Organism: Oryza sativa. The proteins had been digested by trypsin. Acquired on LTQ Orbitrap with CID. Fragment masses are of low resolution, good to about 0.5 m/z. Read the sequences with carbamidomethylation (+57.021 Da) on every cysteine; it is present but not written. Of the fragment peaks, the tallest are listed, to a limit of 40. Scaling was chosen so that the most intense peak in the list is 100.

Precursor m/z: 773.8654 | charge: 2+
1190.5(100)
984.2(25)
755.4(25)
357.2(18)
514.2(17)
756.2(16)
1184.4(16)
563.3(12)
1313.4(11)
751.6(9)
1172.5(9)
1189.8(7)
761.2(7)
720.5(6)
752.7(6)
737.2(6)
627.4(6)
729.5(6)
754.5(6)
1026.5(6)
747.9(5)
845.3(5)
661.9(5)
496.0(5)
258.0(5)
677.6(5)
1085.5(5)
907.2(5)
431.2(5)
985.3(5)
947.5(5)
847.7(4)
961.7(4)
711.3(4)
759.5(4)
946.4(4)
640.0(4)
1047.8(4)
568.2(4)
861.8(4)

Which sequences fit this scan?
DAAVPGEASSVTVESQ, probability 0.99

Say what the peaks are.
| m/z | ion |
|---|---|
| 258.0 | b3 |
| 357.2 | b4 |
| 563.3 | y5 |
| 640.0 | b7 |
| 711.3 | b8 |
| 907.2 | y9 |
| 984.2 | b11 |
| 985.3 | b11 iso1 |
| 1085.5 | b12 |
| 1172.5 | y12-H2O |
| 1184.4 | b13 |
| 1190.5 | y12 |
| 1313.4 | b14 |